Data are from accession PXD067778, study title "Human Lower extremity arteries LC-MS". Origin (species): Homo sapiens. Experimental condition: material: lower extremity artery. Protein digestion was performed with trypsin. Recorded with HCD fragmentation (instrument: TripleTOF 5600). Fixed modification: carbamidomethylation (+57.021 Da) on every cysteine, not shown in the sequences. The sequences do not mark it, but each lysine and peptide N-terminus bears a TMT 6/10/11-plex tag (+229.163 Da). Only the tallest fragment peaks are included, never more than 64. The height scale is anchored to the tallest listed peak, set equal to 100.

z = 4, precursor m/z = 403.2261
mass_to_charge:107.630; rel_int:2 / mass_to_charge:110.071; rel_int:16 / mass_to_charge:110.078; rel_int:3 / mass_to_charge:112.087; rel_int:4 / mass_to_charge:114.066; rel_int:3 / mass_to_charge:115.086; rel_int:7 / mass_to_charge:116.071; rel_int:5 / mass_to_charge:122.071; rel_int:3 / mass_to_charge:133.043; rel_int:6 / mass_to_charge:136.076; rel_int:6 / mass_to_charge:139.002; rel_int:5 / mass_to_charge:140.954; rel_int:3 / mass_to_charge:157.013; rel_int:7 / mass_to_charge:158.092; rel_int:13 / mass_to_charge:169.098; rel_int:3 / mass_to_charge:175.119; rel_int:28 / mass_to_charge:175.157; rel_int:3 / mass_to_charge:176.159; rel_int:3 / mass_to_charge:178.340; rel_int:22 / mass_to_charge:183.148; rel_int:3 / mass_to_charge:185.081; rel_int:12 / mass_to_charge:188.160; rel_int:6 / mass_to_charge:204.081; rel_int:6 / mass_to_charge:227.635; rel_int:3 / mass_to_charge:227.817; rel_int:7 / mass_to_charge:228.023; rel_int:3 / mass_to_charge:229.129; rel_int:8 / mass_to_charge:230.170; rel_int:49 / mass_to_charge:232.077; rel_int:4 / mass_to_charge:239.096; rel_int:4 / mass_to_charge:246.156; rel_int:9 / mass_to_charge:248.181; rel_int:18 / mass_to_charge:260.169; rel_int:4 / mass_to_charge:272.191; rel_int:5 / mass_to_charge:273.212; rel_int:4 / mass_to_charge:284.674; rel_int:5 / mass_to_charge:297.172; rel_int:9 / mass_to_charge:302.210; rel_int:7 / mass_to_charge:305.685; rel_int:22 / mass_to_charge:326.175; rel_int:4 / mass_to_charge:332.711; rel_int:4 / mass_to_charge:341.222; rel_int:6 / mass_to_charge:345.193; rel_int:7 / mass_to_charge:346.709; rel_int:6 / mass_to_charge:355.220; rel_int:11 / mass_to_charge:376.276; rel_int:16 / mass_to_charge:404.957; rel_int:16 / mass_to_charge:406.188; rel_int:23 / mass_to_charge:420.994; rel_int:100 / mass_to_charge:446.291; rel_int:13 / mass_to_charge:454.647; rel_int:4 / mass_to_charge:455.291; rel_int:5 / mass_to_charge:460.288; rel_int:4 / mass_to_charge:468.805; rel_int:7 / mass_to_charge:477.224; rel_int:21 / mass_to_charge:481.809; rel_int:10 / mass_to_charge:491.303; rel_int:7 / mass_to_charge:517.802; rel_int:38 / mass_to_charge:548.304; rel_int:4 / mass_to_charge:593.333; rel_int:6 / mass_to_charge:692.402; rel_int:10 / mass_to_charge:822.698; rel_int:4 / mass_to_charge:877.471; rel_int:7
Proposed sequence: SHRVPLDVACAR [confident]
Modified residues: only the fixed ones
Elemental formula: C65[13C]4H117N22[15N]O19S
Monoisotopic mass: 1608.8721 Da
Precursor mass error: +2.0 ppm
Share of listed intensity explained: 43%
Bond coverage: 9 of 11
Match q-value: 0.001
Source protein: Plectin (PLEC, Q15149)
Position in protein: 3286-3297
Observed mass: 1608.875 Da
Order not fixed by the main ion series: S1-H2, P5-L6
Peak assignments:
| m/z | ion |
|---|---|
| 230.170 | intact tag |
| 517.802 | b7++ |
| 175.119 | y1 |
| 406.188 | y3 |
| 305.685 | b3++ |
| 477.224 | y4 |
| 110.071 | Imm-H |
| 158.092 | y1-NH3 |
| 355.220 | b4++ |
| 692.402 | b4-NH3 |
| 297.172 | b3-NH3++ |
| 246.156 | y2 |
| 229.129 | y2-NH3 |
| 133.043 | Imm-C(cam) |
| 593.333 | b3-NH3 |
| 346.709 | b4-NH3++ |
| 460.288 | b6++ |
| 112.087 | Imm-R-NH3 |
| 227.635 | b2++ |